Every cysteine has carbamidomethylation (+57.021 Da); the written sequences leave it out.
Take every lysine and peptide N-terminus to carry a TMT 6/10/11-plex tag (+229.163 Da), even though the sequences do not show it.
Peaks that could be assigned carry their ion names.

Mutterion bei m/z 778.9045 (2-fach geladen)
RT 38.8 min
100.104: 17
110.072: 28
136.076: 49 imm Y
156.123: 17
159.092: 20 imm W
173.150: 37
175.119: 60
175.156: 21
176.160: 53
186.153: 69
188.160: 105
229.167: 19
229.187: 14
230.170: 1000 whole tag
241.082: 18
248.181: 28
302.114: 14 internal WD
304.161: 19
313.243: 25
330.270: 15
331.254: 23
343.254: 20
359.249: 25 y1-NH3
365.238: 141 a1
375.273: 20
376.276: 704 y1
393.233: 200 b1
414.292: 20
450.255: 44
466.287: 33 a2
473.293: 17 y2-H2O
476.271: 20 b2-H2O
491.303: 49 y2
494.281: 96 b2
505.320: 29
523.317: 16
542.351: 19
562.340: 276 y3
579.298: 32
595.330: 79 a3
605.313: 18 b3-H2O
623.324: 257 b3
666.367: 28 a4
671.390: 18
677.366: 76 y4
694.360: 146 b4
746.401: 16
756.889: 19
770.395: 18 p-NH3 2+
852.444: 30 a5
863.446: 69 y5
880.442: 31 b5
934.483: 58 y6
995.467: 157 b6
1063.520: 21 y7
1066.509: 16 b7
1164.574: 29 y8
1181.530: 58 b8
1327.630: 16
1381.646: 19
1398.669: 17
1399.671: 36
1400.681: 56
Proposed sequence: YTEAWDADK [99%]
Chemical formula: C65[13C]8H107N13[15N]2O22
Precursor mass error: +1.3 ppm
Protein: Nebulin (Neb, A0A571BF58)
Organism: Mus musculus
Order taken from the database: none

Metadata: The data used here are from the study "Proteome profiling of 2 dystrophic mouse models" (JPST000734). Taxon: Mus musculus. Sample details: strain: C57BL/6 background; material: tibialis anterior muscle; health: mixed: healthy and Duchenne muscular dystrophy models; time: 80 weeks of age; multiplexed genotypes: wild type, mdx, mdx52 (3 mice each); fraction: IEF fraction 23. Digestion protease: trypsin. Tandem mass spectra were obtained on Q Exactive by means of HCD fragmentation.